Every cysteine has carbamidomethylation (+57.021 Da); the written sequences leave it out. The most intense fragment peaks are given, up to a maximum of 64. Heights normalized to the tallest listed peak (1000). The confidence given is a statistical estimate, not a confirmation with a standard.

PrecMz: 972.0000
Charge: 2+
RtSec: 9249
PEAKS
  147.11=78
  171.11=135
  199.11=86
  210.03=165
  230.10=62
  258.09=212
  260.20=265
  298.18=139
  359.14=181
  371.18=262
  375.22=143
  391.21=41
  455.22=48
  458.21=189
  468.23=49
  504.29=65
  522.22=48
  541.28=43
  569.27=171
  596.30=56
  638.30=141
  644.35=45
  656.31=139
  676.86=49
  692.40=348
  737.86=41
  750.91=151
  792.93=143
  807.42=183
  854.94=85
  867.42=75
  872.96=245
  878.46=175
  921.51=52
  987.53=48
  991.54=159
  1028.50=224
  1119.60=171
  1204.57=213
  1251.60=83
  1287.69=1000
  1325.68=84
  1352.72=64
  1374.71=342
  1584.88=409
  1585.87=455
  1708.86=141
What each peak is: y(1) (147.11), a(2) (171.11), b(2) (199.11), internal PC-CO (230.10), internal PC (258.09), y(2) (260.20), internal PLS (298.18), b(3) (359.14), internal CPL (371.18), y(3) (375.22), internal CPLS (458.21), internal PCPL (468.23), a(5) (541.28), b(5) (569.27), internal PAQLAD (596.30), b(6)-H2O (638.30), y(12)²⁺ (644.35), b(6) (656.31), y(6) (692.40), y(15)²⁺ (792.93), y(7) (807.42), y(16)²⁺ (872.96), y(8) (878.46), y(9) (991.54), y(10) (1119.60), b(12) (1251.60), y(12) (1287.69), y(13) (1374.71), y(15) (1584.88), y(15) iso1 (1585.87)
First choice: TPCPLSPAQLADFGLDIK (confidence 99%)
Mods: only the fixed ones
Mass error: -0.8 ppm
Explained intensity: 79%
Bond coverage: 12 of 17
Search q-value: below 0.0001
From protein: MIF4G domain-containing protein (ifg-1, A0A486WX07)
Location: 408-425
Observed mass: 1941.985 Da
Order taken from the database: T1-P2, P4-L5, P7-A8, F13-L15

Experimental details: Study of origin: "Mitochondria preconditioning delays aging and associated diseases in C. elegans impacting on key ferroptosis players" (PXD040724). This one is from Caenorhabditis elegans. The sample: material: whole worms; extract: tryptic digest of worm lysate. Digestion was done with trypsin. The experiment used Q Exactive as its mass spectrometer.